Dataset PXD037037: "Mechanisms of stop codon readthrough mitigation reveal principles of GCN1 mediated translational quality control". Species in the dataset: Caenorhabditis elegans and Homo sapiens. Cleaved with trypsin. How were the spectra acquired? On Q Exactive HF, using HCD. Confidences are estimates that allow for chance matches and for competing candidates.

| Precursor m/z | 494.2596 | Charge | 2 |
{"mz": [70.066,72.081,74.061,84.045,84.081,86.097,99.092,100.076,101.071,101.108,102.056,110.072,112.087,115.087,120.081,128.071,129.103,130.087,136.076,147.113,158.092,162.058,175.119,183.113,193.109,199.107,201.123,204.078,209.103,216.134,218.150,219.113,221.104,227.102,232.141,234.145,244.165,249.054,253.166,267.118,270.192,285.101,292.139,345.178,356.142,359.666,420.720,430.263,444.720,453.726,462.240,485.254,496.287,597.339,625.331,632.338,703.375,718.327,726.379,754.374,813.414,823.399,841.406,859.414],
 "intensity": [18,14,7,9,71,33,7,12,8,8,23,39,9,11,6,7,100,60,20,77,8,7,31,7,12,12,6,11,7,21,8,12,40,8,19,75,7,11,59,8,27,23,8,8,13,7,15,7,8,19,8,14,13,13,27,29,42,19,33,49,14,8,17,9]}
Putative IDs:
1. LRPEEESK (confidence 99%)
PTMs: none
Chemical formula: C41H70N12O16
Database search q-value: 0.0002
Protein: LDL receptor repeat-containing protein egg-1 (egg-1, Q09967)
Organism: Caenorhabditis elegans
Order not shown by the fragments: L1-R2, P3-E4
Fragment matches: P immonium = 70.066; E-H2O immonium = 84.045; K-NH3 immonium = 84.081; L/I immonium = 86.097; K immonium = 101.108; E immonium = 102.056; R-NH3 immonium = 112.087; y1-H2O = 129.103; y1-NH3 = 130.087; y1 = 147.113; y2-H2O = 216.134; y2 = 234.145; b2-NH3 = 253.166; b2 = 270.192; y3-H2O = 345.178; int(PEE) = 356.142; y6++ = 359.666; parent-H2O++ = 485.254; b4 = 496.287; a5 = 597.339; b5 = 625.331; y6 = 718.327; a6 = 726.379; b6 = 754.374; a7 = 813.414; b7-H2O = 823.399; b7 = 841.406